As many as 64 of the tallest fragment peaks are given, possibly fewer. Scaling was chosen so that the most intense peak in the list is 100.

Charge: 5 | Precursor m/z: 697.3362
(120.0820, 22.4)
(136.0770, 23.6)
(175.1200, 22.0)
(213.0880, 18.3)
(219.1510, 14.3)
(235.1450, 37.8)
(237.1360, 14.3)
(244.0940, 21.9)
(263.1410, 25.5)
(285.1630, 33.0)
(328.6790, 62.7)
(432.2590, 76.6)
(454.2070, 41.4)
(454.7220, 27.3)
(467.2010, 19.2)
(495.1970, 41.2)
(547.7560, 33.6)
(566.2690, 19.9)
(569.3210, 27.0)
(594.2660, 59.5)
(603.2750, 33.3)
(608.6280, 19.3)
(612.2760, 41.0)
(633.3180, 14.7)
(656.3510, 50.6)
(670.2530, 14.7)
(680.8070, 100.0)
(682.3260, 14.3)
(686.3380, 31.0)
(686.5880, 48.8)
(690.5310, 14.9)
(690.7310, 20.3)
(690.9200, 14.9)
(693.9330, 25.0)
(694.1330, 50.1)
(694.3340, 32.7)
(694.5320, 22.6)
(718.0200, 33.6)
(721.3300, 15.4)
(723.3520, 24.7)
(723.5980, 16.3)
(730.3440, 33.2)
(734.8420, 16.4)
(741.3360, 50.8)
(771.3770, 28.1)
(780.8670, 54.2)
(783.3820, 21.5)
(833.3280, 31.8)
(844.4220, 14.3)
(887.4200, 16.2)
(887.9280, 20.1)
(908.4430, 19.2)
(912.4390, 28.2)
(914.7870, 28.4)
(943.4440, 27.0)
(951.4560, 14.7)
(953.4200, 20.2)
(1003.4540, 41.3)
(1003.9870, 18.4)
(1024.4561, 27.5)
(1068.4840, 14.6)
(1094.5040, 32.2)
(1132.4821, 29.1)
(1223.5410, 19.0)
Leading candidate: NENHVFPDAIGHHIQNVTVHEGEHDSHGSIR
ID confidence: 99%
Chemical formula: C148H220N50O49
Calculated mass: 3481.6260 Da
Precursor mass error: +5.3 ppm
Backbone bonds with an ion: 22 of 30
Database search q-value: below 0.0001
Precursor neutral mass: 3481.645 Da
Identified fragments: {"120.0820": "Imm-F", "175.1200": "y1", "213.0880": "internal PD", "237.1360": "internal HV", "244.0940": "b2", "285.1630": "y5^2", "328.6790": "y6^2", "432.2590": "y4", "454.2070": "y12^3", "454.7220": "y8^2", "467.2010": "a4", "495.1970": "b4", "547.7560": "y10^2", "566.2690": "a5", "569.3210": "y5", "594.2660": "b5", "603.2750": "y11-H2O^2", "608.6280": "b16^3", "612.2760": "y11^2", "656.3510": "y6", "680.8070": "y12^2", "693.9330": "parent-NH3^5", "694.1330": "parent-NH3^5 13C", "694.3340": "parent-NH3^5 13C2", "694.5320": "parent-NH3^5 13C3", "718.0200": "y19^3", "721.3300": "y13-H2O^2", "730.3440": "y13^2", "734.8420": "b13^2", "741.3360": "b6", "771.3770": "y7", "780.8670": "y14^2", "887.4200": "y16^2", "887.9280": "y16^2 13C", "908.4430": "y8", "912.4390": "b16^2", "914.7870": "y25^3", "951.4560": "y17^2", "953.4200": "b8", "1003.9870": "b18-NH3^2", "1024.4561": "b9", "1094.5040": "y10", "1223.5410": "y11"}

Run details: Source organism: Arabidopsis thaliana. Recorded for this sample: strain: Col-0; genotype: wild type; material: seedlings (cotyledons); treatment: lincomycin; time: 6 days after sowing; extract: soluble protein fraction. Digestion: trypsin. Analysis was carried out on Q Exactive.